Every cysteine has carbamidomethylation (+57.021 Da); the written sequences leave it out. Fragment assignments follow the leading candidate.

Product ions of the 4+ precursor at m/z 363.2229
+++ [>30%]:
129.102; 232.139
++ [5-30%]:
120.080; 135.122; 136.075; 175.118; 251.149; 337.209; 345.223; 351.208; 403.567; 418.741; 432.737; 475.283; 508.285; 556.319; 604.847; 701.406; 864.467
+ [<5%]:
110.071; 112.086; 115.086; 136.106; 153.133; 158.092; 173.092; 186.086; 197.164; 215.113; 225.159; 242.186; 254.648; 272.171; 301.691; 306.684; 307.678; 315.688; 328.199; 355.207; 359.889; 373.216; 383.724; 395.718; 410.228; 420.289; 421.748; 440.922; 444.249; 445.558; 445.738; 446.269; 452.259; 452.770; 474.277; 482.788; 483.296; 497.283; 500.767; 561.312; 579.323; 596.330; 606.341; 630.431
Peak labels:
| m/z | ion |
|---|---|
| 232.139 | y2 |
| 345.223 | y3 |
| 403.567 | y10(3+) |
| 604.847 | y10(2+) |
| 136.075 | imm(Y) |
| 175.118 | y1 |
| 556.319 | y9(2+) |
| 508.285 | y4 |
| 120.080 | imm(F) |
| 701.406 | int(PTRKFA) |
| 215.113 | y2-NH3 |
| 158.092 | y1-NH3 |
| 579.323 | y5 |
| 242.186 | b2 |
| 112.086 | imm(R-NH3) |
| 446.269 | y11(3+) |
| 596.330 | y10-NH3(2+) |
| 355.207 | int(PTR) |
| 254.648 | y4(2+) |
| 225.159 | b2-NH3 |
| 328.199 | y3-NH3 |
| 497.283 | y8-NH3(2+) |
ID: LKPTRKFAYLGR
Conf.: almost certain, 99%
Mods: none
Calculated monoisotopic mass: 1448.8616 Da
Share of listed intensity explained: 47%
Bond coverage: 8 of 11
Species: Homo sapiens
Measured neutral mass: 1448.862 Da

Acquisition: organism=Homo sapiens. Peptides were generated by digestion with trypsin. Fragmentation by HCD.